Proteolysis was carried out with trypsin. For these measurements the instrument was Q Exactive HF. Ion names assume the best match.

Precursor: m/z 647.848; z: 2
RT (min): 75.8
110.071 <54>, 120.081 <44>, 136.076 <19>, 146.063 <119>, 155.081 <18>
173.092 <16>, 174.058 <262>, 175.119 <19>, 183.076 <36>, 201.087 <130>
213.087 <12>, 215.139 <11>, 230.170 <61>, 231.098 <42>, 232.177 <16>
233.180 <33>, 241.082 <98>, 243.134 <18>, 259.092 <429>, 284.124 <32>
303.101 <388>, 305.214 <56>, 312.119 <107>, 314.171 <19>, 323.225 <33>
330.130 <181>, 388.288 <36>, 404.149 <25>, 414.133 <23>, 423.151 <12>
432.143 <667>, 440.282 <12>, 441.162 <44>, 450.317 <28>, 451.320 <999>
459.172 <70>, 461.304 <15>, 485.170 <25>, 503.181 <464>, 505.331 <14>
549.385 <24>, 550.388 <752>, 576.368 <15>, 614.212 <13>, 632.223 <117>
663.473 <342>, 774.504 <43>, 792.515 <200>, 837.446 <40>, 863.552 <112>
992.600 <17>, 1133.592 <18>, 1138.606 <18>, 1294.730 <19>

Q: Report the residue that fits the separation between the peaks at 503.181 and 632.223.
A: Observed 129.042, residue mass 129.043, matched to glutamate (E).

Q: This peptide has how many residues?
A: Length: 8 residues.

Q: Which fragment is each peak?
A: {"y1 +K(tmtpro)": 451.320, "y2 +V": 550.388, "y3 +L": 663.473, "y4 +E": 792.515, "y5 +A": 863.552, "y6 +E": 992.600, "b1 +(ac)-M": 174.058, "b2 +E": 303.101, "b3 +E": 432.143, "b4 +A": 503.181, "b5 +E": 632.223, "y4-H2O": 774.504, "b3-H2O": 414.133, "b4-H2O": 485.170, "b5-H2O": 614.212, "a1": 146.063, "a3": 404.149, "int. EA-CO": 173.092, "int. EA-H2O": 183.076, "int. EA": 201.087, "int. EL-CO": 215.139, "int. EE-CO": 231.098, "int. EE-H2O": 241.082, "int. EL": 243.134, "int. EE": 259.092, "int. EEA-H2O": 312.119, "int. AEL": 314.171, "int. EEA": 330.130, "int. EEAE": 459.172, "tag ion": 305.214}

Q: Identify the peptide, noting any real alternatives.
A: (ac)-MEEAELVK(tmtpro)
Confidence: 99%
Runners-up: -

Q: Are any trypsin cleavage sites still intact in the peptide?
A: None present.

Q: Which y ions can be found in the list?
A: y1, y2, y3, y4, y5 and y6.

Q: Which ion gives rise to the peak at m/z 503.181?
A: That peak, m/z 503.181, is b4: the first 4 residues (MEEA), charge 1+.